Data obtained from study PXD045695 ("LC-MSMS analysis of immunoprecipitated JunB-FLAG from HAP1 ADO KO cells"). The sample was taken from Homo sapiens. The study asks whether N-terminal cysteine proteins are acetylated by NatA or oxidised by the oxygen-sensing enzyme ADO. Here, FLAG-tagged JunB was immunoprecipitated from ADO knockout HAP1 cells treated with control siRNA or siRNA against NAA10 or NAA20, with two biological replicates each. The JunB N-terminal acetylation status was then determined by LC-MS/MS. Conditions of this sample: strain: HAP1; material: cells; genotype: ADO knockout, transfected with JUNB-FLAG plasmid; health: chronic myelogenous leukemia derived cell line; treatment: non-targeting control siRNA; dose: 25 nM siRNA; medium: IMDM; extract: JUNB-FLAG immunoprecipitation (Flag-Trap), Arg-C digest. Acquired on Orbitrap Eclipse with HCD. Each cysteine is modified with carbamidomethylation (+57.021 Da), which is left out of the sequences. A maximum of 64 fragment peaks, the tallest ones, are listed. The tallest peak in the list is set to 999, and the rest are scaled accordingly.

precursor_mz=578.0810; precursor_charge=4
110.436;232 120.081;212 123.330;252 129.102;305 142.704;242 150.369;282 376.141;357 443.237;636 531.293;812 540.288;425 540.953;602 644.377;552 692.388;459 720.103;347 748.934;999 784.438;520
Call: RSQALEKLGRLDQAVLDLQR
Confidence in the match: 90%
Mass error: -1.1 ppm
Explained intensity: 48%
Cleavages seen: 5 of 19
Source protein: Protein unc-45 homolog A (UNC45A, Q9H3U1)
Location: 98-117
Species: Homo sapiens
Order taken from the database: R1-A4, L5-K7, G9-V15, D17-R20
Annotation:
- b4, 443.237
- y4, 531.293
- y5, 644.377
- y12^2+, 692.388
- y13^2+, 748.934